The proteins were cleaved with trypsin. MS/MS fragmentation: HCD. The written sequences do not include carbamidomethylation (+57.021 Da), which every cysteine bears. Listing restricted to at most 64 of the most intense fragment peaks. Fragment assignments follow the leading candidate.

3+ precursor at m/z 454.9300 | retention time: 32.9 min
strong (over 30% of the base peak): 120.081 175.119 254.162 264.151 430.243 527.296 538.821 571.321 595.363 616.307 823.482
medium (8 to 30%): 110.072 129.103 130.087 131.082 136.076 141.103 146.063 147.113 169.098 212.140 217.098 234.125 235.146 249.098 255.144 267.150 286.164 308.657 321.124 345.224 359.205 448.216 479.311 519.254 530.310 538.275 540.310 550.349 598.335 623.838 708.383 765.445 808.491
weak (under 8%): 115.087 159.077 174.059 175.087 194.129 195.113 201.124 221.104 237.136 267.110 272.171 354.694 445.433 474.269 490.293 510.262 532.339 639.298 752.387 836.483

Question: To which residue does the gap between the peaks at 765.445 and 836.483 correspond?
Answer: The gap is 71.038, which matches alanine (A), residue mass 71.037.

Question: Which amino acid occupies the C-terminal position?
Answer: R (arginine).

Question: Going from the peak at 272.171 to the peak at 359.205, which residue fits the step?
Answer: The residue matching the gap of 87.034 is serine (S), residue mass 87.032.

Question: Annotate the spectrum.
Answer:
- 175.119: y1
- 272.171: y2
- 359.205: y3
- 430.243: y4
- 527.296: y5
- 264.151: y5^2
- 598.335: y6
- 823.482: y8
- 490.293: y9^2
- 538.821: y10^2
- 595.363: y11^2
- 174.059: b1
- 765.445: b6
- 836.483: b7
- 254.162: y2-H2O
- 255.144: y2-NH3
- 530.310: y10-NH3^2
- 146.063: a1
- 808.491: a7
- 131.082: AS-CO internal
- 141.103: AP-CO internal
- 159.077: AS internal
- 169.098: AP internal
- 479.311: PRPK internal
- 550.349: PRPKA internal

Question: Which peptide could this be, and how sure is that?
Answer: [Acetyl]-MLPRPKAPASPR
Estimated confidence: near certain

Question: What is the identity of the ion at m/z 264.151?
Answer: The ion observed at m/z 264.151 is y5^2. It represents the last 5 residues (PASPR), charge 2+.